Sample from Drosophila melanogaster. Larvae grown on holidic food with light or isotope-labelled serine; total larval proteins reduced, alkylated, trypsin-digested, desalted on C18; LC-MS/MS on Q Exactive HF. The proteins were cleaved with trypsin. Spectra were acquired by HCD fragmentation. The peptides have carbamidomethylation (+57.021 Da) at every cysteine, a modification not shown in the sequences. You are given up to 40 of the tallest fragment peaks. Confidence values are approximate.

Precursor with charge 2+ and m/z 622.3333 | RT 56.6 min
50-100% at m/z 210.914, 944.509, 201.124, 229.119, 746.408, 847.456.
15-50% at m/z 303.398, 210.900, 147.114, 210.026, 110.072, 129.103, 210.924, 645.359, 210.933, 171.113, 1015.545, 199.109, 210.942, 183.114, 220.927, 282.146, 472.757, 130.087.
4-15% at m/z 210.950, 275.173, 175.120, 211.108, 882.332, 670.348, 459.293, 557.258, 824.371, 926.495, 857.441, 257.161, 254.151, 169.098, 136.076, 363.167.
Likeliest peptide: EVAPTTGEAIQK
Confidence in the match: very strong, 99%
Mods: none
Formula: C53H90N14O20
Matched intensity: 57%
From protein: Charged multivesicular body protein 4 (shrb, Q8T0Q4)
Position in protein: 13-24
Observed mass: 1242.652 Da
Annotation:
944.509,y9
201.124,a2
229.119,b2
746.408,y7
847.456,y8
147.114,y1
129.103,y1-H2O
645.359,y6
171.113,internal VA
1015.545,y10
199.109,internal PT
282.146,b3-H2O
472.757,y9^2
130.087,y1-NH3
275.173,y2
211.108,b2-H2O
459.293,y4
557.258,internal PTTGEA
926.495,y9-H2O
257.161,y2-H2O
169.098,internal AP